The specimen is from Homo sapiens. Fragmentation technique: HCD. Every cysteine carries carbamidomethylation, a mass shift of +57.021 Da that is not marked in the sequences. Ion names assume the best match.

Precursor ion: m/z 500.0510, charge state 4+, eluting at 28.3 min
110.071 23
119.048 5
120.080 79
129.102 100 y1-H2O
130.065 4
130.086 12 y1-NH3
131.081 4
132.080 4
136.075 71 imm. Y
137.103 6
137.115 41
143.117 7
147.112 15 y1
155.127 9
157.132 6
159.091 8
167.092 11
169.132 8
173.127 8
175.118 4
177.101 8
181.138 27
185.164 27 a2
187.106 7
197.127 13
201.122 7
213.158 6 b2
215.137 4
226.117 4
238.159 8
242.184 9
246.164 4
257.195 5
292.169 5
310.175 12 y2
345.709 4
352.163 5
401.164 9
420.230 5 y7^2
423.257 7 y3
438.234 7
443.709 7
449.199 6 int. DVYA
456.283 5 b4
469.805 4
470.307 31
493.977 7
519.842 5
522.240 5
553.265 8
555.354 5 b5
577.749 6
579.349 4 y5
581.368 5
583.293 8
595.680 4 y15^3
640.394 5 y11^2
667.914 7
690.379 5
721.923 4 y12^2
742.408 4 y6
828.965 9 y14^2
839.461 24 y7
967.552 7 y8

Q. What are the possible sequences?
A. VLKDVYALKKPYGVLYK, 99%

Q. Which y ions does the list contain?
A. y1, y2, y3, y5, y6, y7, y8, y11, y12, y14 and y15.

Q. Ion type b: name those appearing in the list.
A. b2, b4 and b5.